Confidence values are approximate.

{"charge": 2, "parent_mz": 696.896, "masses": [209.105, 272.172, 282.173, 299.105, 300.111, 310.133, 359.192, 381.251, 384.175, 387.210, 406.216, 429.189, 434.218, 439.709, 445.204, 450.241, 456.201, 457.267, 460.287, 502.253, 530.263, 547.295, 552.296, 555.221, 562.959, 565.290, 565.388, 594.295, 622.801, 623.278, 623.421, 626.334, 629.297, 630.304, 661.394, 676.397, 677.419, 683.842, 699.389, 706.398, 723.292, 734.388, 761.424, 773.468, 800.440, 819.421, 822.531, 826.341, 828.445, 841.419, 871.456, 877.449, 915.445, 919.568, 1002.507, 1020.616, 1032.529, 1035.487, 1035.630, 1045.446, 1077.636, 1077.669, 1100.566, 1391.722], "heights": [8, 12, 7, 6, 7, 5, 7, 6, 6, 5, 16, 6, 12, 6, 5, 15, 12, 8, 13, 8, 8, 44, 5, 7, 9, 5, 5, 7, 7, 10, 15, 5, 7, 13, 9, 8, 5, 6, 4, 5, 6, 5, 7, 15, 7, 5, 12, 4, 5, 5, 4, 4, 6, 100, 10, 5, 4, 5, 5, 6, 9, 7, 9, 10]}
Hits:
#1 DSLGTPGAAHLIIK (90%)
PTMs: none
Explained intensity: 32%
Bonds covered: 4 of 13
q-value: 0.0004
Protein match: Biogenesis of lysosome-related organelles complex 1 subunit 5 (Bloc1s5, Q8R015)
Stretches of unproven order: D1-L3, P6-A9, H10-K14
Fragment ions: 359.192 internal SLGT, 460.287 y(9) 2+, 547.295 internal PGAAHL, 623.421 y(5), 919.568 y(9), 1020.616 y(10), 1077.636 y(11)

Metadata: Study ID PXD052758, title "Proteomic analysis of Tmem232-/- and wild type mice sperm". Material from Mus musculus was analysed. Experimental condition: material: sperm from caudal epididymis; time: 8 weeks old; multiplexed genotypes: Tmem232 knockout and wild type. For digestion, trypsin was used. MS instrument: timsTOF Pro. Fragment peaks have been charge-reduced to 1+ wherever their charge could be determined.